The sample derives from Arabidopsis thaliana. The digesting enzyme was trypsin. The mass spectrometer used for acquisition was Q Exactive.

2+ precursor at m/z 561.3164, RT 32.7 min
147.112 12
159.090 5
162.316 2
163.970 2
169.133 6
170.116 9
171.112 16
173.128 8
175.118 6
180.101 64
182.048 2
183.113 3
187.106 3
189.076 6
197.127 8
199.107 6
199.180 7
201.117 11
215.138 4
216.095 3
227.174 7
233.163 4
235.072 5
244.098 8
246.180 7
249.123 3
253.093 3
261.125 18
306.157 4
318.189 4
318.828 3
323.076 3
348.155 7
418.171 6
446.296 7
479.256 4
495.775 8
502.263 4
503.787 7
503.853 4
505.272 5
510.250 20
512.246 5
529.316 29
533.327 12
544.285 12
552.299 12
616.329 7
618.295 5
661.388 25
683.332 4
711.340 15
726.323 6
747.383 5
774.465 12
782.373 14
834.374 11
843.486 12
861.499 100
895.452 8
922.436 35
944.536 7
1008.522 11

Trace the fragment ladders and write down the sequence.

The neutral mass is 1120.618 Da for the 2+ precursor at m/z 561.3164.

In the y series, reading runs from the C-terminus and begins at water plus a proton (19.018):
y1 147.112: +128.094 = K
y2 246.180: +99.068 = V
y4 446.296: +200.116 = a mass that would fit L/I + S, or T + V
y5 533.327: +87.031 = S
y6 661.388: +128.061 = Q
y7 774.465: +113.077 = L/I
y8 861.499: +87.034 = S
y9 1008.522: +147.023 = M(+15.99)
Mass difference, last y ion to MH+: 113.10 = L/I

b ladder, starting at 1.007 for a proton, read from the N-terminus:
b2 261.125: +260.118 = a mass that would fit L/I + M(+15.99), or P + Y
b3 348.155: +87.030 = S

These singly charged ions give only part of the sequence: LM[Oxidation]SLQS{200.116}VK. Leu and Ile weigh the same, so both are written L.

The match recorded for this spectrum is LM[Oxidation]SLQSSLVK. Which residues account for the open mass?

- SL: calculated 200.116, observed 200.116
The whole peptide comes to 1120.616 Da, against 1120.618 measured.

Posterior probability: 0.99
Peak identities: 147.11 y1, 197.13 b2-CH4SO, 246.18 y2, 261.13 b2, 348.16 b3, 446.30 y4, 529.32 precursor-CH4SO++, 533.33 y5, 552.30 precursor-H2O++, 661.39 y6, 774.47 y7, 843.49 y8-H2O, 861.50 y8, 944.54 y9-CH4SO, 1008.52 y9